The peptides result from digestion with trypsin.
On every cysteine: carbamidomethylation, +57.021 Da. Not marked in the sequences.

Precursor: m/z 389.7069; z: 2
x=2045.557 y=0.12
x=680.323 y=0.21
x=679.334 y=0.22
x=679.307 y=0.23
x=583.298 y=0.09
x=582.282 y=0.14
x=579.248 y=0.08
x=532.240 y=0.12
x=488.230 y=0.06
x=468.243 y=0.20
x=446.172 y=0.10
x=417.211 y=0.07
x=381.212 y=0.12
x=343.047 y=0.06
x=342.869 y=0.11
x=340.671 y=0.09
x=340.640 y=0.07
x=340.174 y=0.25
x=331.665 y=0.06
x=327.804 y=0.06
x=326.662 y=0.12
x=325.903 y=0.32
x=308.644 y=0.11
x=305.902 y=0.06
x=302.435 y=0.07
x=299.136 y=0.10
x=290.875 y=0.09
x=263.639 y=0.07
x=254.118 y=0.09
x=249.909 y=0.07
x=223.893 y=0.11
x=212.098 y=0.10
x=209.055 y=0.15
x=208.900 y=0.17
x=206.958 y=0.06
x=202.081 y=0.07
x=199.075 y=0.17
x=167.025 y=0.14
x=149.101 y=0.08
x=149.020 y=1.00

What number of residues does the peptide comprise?
7 residues in total.

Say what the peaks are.
381.212 y(3), 468.243 y(4), 582.282 y(5), 679.334 y(6), 340.174 y(6)²⁺, 331.665 y(6)-NH3²⁺

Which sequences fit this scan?
#1 VPNSYAK (very strong)